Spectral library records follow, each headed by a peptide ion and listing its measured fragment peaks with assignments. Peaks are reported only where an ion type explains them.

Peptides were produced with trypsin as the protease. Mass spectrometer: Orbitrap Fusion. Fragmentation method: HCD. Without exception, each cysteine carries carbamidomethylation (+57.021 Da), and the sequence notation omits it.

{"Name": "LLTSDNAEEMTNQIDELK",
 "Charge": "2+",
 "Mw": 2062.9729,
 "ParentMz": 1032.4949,
 "mz": [186.0868, 199.1799, 215.1384, 227.1749, 260.1964, 304.1144, 328.2208, 389.2374, 397.2439, 418.1545, 504.2653, 512.2711, 617.3475, 859.4482, 960.4930, 1091.5403, 1202.5619, 1220.5787, 1331.6169, 1349.6218, 1420.6539, 1534.7124, 1649.7292],
 "ab": [31, 94, 19, 83, 41, 23, 20, 26, 16, 19, 98, 19, 29, 66, 76, 80, 25, 89, 77, 100, 57, 50, 29],
 "label": ["NA internal", "a2", "LT internal", "b2", "y2", "TSD internal", "b3", "y3", "b4-H2O", "TSDN internal", "y4", "b5-H2O", "y5", "y7", "y8", "y9", "y10-H2O", "y10", "y11-H2O", "y11", "y12", "y13", "y14"]}
P(correct): 0.99

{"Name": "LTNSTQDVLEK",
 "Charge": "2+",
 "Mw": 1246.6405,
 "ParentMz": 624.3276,
 "mz": [129.1020, 130.0860, 147.1124, 187.1436, 197.1280, 215.1386, 258.1443, 311.1705, 731.3893, 919.4685, 1033.5131],
 "ab": [100, 34, 70, 48, 26, 58, 20, 12, 14, 35, 49],
 "label": ["y1-H2O", "y1-NH3", "y1", "a2", "b2-H2O", "b2", "y2-H2O", "b3-H2O", "y6", "y8", "y9"]}
P(correct): 0.99

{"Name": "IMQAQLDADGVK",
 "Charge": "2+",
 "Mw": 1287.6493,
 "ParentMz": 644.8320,
 "mz": [129.1016, 130.0856, 147.1119, 217.1356, 245.1301, 303.2014, 489.2638, 513.7614, 604.2895, 717.3726, 845.4286, 916.4651, 1027.4929, 1044.5226],
 "ab": [100, 45, 86, 90, 29, 27, 24, 37, 40, 40, 39, 86, 43, 54],
 "label": ["y1-H2O", "y1-NH3", "y1", "a2", "b2", "y3", "y5", "y10-H2O²⁺", "y6", "y7", "y8", "y9", "y10-NH3", "y10"]}
P(correct): 0.99